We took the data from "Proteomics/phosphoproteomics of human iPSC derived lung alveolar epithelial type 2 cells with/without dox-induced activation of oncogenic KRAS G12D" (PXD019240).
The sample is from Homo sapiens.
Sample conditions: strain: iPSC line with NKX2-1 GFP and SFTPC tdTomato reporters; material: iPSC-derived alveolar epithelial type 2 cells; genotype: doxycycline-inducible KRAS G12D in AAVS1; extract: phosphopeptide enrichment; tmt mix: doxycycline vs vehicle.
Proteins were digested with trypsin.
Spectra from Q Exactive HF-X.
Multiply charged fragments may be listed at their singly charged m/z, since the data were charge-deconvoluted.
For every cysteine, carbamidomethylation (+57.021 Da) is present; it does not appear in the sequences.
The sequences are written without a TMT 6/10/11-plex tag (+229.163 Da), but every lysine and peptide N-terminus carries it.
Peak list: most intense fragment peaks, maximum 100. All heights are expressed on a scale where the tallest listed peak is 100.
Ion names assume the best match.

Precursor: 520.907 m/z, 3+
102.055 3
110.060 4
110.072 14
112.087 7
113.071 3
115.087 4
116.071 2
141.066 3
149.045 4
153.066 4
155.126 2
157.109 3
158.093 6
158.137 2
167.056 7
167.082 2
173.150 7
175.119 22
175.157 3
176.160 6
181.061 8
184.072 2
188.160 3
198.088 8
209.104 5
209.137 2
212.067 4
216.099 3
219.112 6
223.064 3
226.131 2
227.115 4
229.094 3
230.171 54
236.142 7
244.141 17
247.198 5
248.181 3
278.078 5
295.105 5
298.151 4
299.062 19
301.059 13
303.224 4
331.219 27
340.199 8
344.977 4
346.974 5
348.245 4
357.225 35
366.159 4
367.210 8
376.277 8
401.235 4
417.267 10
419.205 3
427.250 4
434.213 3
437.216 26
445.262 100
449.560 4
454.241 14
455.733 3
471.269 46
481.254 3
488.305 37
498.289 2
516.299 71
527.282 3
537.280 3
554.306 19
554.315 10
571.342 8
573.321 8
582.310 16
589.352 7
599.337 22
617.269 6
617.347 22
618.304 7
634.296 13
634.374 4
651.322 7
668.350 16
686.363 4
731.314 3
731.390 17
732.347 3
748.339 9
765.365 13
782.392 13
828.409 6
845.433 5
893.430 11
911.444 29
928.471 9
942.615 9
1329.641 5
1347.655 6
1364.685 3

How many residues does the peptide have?
11 residues long.

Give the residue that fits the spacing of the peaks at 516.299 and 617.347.
The observed gap, 101.048, agrees with the residue mass of threonine (T), 101.048.

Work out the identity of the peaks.
y1 +R (175.119), b1 +T (331.219), b2 +N (445.262), b3 +A (516.299), b4 +T (617.347), b5 +N (731.390), b6 +N (845.433), y1-H2O (157.109), y1-NH3 (158.093), y2-H3PO4 (244.141), y3-H3PO4 (357.225), y4-H3PO4 (471.269), y5-H3PO4 (618.304), y6-H3PO4 (732.347), b2-H2O (427.250), b3-H2O (498.289), b4-H2O (599.337), b6-NH3 (828.409), b7-CH4SO (928.471), a1 (303.224), a2 (417.267), a3 (488.305), a4 (589.352), internal TN-H2O (198.088), internal TN (216.099), internal NN (229.094), imm R-NH3 (112.087), whole tag (230.171)

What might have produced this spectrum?
TNATNNM[+15.9949]NLS[+79.9663]R
Certainty: 99%

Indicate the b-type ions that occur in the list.
b1, b2, b3, b4, b5 and b6.

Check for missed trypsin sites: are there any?
No site was missed.

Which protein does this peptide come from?
E3 ubiquitin-protein ligase HECTD1 (HECTD1, Q9ULT8), residues 1558 to 1568.

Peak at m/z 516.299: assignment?
m/z 516.299, ion b3, the first 3 residues (TNA), charge 1+.